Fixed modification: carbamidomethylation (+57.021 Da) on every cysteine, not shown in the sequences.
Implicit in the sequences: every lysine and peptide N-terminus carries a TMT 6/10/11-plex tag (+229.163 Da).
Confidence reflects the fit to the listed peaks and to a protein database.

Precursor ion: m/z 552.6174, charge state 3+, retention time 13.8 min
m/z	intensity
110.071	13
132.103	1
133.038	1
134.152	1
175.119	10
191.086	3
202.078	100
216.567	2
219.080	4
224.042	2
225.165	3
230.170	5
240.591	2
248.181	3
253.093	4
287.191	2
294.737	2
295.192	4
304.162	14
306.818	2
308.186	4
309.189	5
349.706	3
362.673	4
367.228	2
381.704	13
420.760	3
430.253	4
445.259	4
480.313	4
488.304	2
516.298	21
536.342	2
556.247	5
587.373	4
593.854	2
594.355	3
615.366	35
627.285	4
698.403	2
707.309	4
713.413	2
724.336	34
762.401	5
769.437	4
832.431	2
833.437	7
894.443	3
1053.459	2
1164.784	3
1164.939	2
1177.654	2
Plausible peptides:
- GTGAVM(ox)AVPAHDER - 99%
Chemical formula: C66[13C]4H115N20[15N]O23S | Calculated monoisotopic mass: 1654.8300 Da | Matched intensity: 52% | Backbone bonds with an ion: 11 of 13 | Precursor neutral mass: 1654.830 Da
Peak identities:
- 110.071: H immonium
- 175.119: y1
- 191.086: internal M(ox)A-CO
- 219.080: internal M(ox)A
- 230.170: intact tag
- 253.093: internal HD
- 287.191: b1
- 304.162: y2
- 362.673: y6++
- 445.259: b3
- 488.304: a4
- 516.298: b4
- 556.247: y4
- 587.373: a5
- 615.366: b5
- 627.285: y5
- 698.403: b6-CH4SO
- 707.309: y6-NH3
- 724.336: y6
- 762.401: b6
- 769.437: b7-CH4SO
- 833.437: b7
- 894.443: y8

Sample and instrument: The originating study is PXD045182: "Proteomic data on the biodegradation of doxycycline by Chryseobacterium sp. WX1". Species: Chryseobacterium sp. P567. Sample details: strain: WX1; material: cells; time: 24 h; medium: doxycycline degradation medium. For digestion, trypsin was used. Tandem mass spectra were obtained on Orbitrap Exploris 480 by means of HCD fragmentation.